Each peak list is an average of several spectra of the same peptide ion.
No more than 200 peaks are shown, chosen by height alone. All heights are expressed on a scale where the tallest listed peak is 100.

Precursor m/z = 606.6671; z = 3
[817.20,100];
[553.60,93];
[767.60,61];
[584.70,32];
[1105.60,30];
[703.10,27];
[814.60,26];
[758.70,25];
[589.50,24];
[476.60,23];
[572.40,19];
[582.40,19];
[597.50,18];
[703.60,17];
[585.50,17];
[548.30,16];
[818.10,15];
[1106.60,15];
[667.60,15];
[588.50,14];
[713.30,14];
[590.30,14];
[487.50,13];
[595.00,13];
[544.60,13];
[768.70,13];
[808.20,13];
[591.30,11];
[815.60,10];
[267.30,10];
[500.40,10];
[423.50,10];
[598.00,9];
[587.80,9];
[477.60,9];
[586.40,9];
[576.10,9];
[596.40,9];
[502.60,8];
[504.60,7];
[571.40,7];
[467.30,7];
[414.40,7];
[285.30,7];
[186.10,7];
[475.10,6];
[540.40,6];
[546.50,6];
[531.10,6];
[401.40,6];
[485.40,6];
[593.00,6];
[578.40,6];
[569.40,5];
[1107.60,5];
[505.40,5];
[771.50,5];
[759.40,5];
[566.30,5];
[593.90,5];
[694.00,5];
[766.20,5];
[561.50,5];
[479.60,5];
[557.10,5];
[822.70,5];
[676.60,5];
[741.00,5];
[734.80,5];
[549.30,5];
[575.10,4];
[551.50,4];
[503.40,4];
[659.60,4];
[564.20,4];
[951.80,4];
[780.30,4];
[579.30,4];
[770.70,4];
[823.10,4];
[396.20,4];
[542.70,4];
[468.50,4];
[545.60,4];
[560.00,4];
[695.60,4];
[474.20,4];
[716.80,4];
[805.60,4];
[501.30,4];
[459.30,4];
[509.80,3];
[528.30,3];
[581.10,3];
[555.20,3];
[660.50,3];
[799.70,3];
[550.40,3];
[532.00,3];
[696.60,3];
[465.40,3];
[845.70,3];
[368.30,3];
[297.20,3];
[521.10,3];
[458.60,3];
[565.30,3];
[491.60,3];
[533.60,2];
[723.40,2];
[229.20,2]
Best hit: GKVEADIPGHGQEVLIR [near certain]
Modified residues: none; Chemical formula: C79H132N24O25; Calculated mass: 1816.9795 Da; Intensity explained: 42%; Backbone bonds with an ion: 9 of 16; Protein: Myoglobin (MB, P02144); Organism: Homo sapiens
Ion assignments: 817.20 y15(2+) | 553.60 y10(2+) | 767.60 y14(2+) | 1105.60 y10 | 703.10 y13(2+) | 814.60 y7 | 476.60 y8(2+) | 1106.60 y10 M+1 | 667.60 y12(2+) | 713.30 b7 | 815.60 y7 M+1 | 267.30 b3-H2O | 500.40 y4 | 587.80 y16(3+) | 502.60 b10(2+) | 285.30 b3 | 186.10 b2 | 485.40 b5 | 501.30 y4 M+1

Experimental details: The biological source of the sample is Homo sapiens. Fragmented by CID. Fragments were measured at unit resolution, so match them within 0.5 m/z.